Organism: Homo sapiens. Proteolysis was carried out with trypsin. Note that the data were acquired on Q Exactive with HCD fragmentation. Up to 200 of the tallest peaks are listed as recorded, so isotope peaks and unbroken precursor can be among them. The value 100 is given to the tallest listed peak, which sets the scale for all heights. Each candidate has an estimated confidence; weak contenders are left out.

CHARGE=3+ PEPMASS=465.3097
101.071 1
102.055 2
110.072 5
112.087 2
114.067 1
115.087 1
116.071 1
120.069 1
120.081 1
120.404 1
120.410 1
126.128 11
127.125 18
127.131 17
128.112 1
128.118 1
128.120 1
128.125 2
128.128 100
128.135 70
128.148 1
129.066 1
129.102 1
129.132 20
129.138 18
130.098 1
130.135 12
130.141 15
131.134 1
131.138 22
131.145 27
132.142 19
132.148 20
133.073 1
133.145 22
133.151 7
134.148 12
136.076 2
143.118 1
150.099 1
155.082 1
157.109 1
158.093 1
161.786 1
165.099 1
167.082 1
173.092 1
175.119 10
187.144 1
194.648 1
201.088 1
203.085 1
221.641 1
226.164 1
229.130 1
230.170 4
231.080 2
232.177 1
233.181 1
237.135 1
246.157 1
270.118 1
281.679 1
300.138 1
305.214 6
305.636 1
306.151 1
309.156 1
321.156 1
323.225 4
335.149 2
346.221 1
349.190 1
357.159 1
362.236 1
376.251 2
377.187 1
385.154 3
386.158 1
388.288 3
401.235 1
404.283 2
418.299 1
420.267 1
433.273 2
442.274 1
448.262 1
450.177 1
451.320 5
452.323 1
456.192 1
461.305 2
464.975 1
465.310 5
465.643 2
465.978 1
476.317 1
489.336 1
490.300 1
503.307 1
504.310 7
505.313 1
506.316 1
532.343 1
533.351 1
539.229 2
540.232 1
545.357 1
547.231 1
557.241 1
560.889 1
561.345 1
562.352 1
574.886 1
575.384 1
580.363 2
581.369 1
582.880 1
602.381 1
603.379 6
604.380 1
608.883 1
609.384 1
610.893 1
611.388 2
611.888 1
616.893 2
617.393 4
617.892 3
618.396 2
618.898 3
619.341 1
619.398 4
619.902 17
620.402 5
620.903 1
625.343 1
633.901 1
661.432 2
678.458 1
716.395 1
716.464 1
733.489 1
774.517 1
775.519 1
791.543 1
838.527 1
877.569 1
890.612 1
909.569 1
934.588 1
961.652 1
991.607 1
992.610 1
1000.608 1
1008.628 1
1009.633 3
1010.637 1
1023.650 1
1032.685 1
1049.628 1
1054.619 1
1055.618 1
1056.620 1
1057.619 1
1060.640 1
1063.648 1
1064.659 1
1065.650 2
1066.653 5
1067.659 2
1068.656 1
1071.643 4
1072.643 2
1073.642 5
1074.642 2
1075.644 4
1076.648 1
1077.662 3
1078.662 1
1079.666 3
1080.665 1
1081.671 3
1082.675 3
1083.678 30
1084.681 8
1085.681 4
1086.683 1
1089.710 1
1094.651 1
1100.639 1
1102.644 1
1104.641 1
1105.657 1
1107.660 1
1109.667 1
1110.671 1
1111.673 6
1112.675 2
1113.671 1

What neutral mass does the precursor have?
1392.907 Da, which is the difference m/z − 1.00728 multiplied by 3.

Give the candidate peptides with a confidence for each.
(tmtpro)-GAAVIK(tmtpro)AR (very strong, 99%)

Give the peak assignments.
  175.119 y1
  246.157 y2
  678.458 y3
  791.543 y4
  890.612 y5
  961.652 y6
  1032.685 y7
  362.236 b1
  433.273 b2
  504.310 b3
  603.379 b4
  716.464 b5
  574.886 b6²⁺
  157.109 y1-H2O
  158.093 y1-NH3
  229.130 y2-NH3
  661.432 y3-NH3
  774.517 y4-NH3
  476.317 a3
  575.384 a4
  465.310 precursor³⁺
  112.087 R-NH3 immonium
  305.214 intact tag
  126.128 tag reporter
  127.125 tag reporter
  127.131 tag reporter
  128.125 tag reporter
  128.128 tag reporter
  128.135 tag reporter
  129.132 tag reporter
  129.138 tag reporter
  130.135 tag reporter
  130.141 tag reporter
  131.134 tag reporter
  131.138 tag reporter
  131.145 tag reporter
  132.142 tag reporter
  132.148 tag reporter
  133.145 tag reporter
  133.151 tag reporter
  134.148 tag reporter
  465.643 precursor³⁺ M+1
  465.978 precursor³⁺ M+2
  505.313 b3 M+1
  604.380 b4 M+1
  775.519 y4-NH3 M+1

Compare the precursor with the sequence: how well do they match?
Calculation gives m/z 465.3093, hence an error of +0.8 ppm.

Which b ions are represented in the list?
b1, b2, b3, b4, b5 and b6.

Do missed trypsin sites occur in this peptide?
The enzyme failed to cut after K6, giving a count of 1.

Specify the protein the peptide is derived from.
Malate dehydrogenase, cytoplasmic (MDH1, P40925), residues 231 to 238.